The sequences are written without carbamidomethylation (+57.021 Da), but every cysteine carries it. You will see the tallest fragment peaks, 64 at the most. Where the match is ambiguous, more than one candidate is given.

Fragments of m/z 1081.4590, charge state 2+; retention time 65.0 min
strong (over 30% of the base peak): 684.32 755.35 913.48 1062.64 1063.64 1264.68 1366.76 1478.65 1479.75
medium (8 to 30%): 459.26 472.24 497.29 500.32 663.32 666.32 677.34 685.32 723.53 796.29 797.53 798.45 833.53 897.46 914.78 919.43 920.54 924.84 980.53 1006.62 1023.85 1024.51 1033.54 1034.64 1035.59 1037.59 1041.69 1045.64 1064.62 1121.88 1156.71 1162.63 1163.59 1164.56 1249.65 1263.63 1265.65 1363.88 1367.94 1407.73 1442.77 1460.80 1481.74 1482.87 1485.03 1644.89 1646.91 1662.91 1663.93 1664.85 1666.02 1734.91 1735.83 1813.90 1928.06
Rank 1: EGSDEYDPLDQGTAPDAERP
ID confidence: 99%
Could also be: n/a
Mods: none | Monoisotopic mass: 2160.9084 Da | Precursor mass error: -2.3 ppm | Explained intensity: 45% | Backbone bonds with an ion: 9 of 19 | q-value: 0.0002 | From protein: Thioester reductase (TE) domain-containing protein (MXAN_3020, Q1D7Z4) | Residues: 361-380 | Order taken from the database: E1-E5, P8-L9, G12-T13, P15-D16, A17-P20
Identified fragments: 472.24 y4, 500.32 b5-H2O, 663.32 b6-H2O, 666.32 y6-H2O, 684.32 y6, 685.32 y6 isotope, 755.35 y7, 796.29 b7, 913.48 y9, 1006.62 b9, 1041.69 y10, 1156.71 y11, 1249.65 b11, 1366.76 y13, 1367.94 y13 isotope, 1407.73 b13, 1478.65 b14, 1479.75 b14 isotope, 1481.74 y14, 1482.87 y14 isotope, 1644.89 y15

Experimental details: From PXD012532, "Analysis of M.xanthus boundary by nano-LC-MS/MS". The sample derives from Myxococcus xanthus DK 1622. Conditions of this sample: strain: DK1622; material: colony cells from interaction zone; medium: CTT agar (1.5%); pairing: wild type with wild type (non-boundary); genotype: wild type. The peptides result from digestion with trypsin. The spectra come from LTQ Orbitrap Velos, and fragmentation was by CID. The fragment scans are low resolution (about ±0.5 m/z).